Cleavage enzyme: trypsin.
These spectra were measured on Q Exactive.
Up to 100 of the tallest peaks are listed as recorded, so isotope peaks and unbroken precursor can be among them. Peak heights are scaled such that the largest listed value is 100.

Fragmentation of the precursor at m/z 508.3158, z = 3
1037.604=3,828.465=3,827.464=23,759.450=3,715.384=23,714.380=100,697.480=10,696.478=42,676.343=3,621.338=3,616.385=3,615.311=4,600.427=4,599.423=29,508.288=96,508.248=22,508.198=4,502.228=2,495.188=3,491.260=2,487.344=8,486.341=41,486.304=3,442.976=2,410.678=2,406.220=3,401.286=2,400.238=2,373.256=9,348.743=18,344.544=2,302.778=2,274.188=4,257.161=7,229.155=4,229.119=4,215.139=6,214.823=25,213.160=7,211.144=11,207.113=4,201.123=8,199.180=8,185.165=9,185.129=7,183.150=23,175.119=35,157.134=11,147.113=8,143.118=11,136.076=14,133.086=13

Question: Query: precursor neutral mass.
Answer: 1521.926 Da. Working: subtract the proton mass 1.00728 from the m/z, then multiply by 3.

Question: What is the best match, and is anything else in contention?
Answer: VLRETDIPLLVVR, probability 99%

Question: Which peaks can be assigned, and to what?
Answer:
175.12,y1
183.15,int IP-CO
185.17,a2
201.12,int DI-CO
211.14,int IP
213.16,b2
229.12,int DI
257.16,y2-NH3
274.19,y2
348.74,y6(2+)
373.26,y3
486.34,y4
487.34,y4 iso1
502.23,int RETD
599.42,y5
600.43,y5 iso1
696.48,y6
697.48,y6 iso1
714.38,b6
715.38,b6 iso1
827.46,b7
828.47,b7 iso1
1037.60,b9

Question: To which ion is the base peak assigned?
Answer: m/z 714.380 is b6: the first 6 residues (VLRETD), charge 1+.

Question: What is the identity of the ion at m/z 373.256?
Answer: The ion observed at m/z 373.256 is y3. It represents the last 3 residues (VVR), charge 1+.

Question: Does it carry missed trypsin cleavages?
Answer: The peptide has 1, after R3.